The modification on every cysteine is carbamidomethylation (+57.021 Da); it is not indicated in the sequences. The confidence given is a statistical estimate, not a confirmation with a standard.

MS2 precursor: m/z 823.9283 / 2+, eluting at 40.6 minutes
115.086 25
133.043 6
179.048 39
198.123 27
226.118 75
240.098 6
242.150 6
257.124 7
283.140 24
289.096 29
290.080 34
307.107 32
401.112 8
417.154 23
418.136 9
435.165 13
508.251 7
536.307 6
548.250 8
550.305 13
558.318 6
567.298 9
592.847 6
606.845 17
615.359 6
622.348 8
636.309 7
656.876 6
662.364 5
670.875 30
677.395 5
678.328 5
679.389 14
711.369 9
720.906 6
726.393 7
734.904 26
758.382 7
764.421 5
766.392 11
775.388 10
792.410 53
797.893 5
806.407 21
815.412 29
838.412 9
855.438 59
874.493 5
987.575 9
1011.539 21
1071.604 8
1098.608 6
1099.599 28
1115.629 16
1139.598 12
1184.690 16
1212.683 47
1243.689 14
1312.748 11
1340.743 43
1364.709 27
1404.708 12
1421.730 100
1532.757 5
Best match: PQGPQQRPPLLQQC, probability 0.99
PTMs: only the fixed ones
Calculated monoisotopic mass: 1645.8359 Da
Intensity explained: 82%
Cleavages seen: 10 of 13
Termini: one end was not made by the enzyme
Residues the ladder does not order: P1-Q2, P4-Q5, P9-L10
Assigned peaks:
115.086 25 unknown
133.043 6 imm. C(cam)
179.048 39 y_1
198.123 27 a_2
226.118 75 b_2
240.098 6 unknown
242.150 6 int LQ
257.124 7 int QQ
283.140 24 b_3
289.096 29 y_2-H2O
290.080 34 y_2-NH3
307.107 32 y_2
401.112 8 unknown
417.154 23 y_3-H2O
418.136 9 y_3-NH3
435.165 13 y_3
508.251 7 b_5
536.307 6 unknown
548.250 8 y_4
550.305 13 b_10^2
558.318 6 unknown
567.298 9 unknown
592.847 6 unknown
606.845 17 b_11^2
615.359 6 unknown
622.348 8 unknown
636.309 7 b_6
656.876 6 unknown
662.364 5 b_12-NH3^2
670.875 30 b_12^2
677.395 5 int PPLLQQ
678.328 5 unknown
679.389 14 unknown
711.369 9 y_12^2
720.906 6 unknown
726.393 7 b_13-NH3^2
734.904 26 b_13^2
758.382 7 y_6
764.421 5 a_7
766.392 11 unknown
775.388 10 unknown
792.410 53 b_7
797.893 5 unknown
806.407 21 unknown
815.412 29 parent-NH3^2
838.412 9 y_7-NH3
855.438 59 y_7
874.493 5 unknown
987.575 9 unknown
1011.539 21 y_8
1071.604 8 a_10
1098.608 6 unknown
1099.599 28 b_10
1115.629 16 unknown
1139.598 12 y_9
1184.690 16 a_11
1212.683 47 b_11
1243.689 14 unknown
1312.748 11 a_12
1340.743 43 b_12
1364.709 27 y_11
1404.708 12 y_12-NH3
1421.730 100 y_12
1532.757 5 y_13-NH3

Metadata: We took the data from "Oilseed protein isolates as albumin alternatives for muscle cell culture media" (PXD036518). The sample: organism: Brassica napus; material: rapeseed protein isolate; extract: alkaline extraction, acid precipitation, soluble at pH 7.2, ultrafiltration 3 kDa. Protease used: trypsin. Instrument: Orbitrap Exploris 480; fragmentation: HCD.